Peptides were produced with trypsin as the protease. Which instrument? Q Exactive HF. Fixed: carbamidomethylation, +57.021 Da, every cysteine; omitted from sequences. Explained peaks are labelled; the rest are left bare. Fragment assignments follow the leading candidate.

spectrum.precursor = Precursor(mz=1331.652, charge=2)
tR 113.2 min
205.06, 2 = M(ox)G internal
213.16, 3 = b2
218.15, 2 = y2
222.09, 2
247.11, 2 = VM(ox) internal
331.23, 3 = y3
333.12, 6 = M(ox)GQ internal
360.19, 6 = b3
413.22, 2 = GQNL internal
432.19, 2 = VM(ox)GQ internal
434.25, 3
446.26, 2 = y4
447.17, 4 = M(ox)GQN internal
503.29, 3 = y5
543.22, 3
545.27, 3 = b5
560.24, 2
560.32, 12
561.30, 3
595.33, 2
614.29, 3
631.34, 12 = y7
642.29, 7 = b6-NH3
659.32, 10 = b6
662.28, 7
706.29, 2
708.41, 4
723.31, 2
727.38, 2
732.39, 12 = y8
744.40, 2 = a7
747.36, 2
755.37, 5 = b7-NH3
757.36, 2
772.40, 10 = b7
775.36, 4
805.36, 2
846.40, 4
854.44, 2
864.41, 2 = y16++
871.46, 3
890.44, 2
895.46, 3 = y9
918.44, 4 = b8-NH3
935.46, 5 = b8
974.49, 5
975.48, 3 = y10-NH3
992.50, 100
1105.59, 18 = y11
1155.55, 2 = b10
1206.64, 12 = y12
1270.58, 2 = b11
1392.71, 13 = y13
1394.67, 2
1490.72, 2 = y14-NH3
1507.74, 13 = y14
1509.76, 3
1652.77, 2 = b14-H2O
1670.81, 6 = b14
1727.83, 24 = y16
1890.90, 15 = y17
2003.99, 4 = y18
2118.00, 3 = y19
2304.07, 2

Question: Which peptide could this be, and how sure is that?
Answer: IVM(ox)GQNLYGYDWTLPYTAGGDLAK, probability 99%

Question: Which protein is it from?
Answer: Spore peptidoglycan hydrolase (BATR1942_18690, A0ABN3ZFU9), residues 311 to 334.